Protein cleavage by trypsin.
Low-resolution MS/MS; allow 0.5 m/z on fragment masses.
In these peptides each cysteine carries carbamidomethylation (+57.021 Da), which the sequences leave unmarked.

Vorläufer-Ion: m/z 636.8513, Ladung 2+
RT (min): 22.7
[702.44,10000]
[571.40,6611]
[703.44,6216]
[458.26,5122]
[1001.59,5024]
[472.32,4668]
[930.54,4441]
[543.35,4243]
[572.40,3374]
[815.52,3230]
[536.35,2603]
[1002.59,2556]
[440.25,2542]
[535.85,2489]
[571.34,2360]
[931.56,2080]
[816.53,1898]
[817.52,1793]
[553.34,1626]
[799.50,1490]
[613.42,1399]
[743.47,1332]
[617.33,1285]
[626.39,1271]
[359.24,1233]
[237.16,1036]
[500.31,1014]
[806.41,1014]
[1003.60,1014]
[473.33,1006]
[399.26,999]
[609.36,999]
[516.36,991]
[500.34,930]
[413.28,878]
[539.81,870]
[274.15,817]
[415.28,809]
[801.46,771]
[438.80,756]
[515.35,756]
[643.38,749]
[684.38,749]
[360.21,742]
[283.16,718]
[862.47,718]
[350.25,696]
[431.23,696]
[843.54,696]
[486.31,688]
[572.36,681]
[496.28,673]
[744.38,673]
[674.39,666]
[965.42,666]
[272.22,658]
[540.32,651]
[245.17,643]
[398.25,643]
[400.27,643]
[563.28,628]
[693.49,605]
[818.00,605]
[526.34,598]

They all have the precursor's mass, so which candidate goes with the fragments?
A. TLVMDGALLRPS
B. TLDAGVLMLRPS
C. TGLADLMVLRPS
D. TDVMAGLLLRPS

Answer: C

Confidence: confident
Fragment annotation: 272.22 is b3 | 359.24 is y3 | 440.25 is b5-H2O | 458.26 is b5 | 472.32 is y4 | 473.33 is y4 13C | 535.85 is b10(2+) | 553.34 is b6-H2O or y5-H2O | 571.40 is y5 | 572.36 is y5 13C | 674.39 is a7 | 702.44 is y6 | 801.46 is b8 | 815.52 is y7 | 816.53 is y7 13C | 930.54 is y8 | 931.56 is y8 13C | 1001.59 is y9 | 1002.59 is y9 13C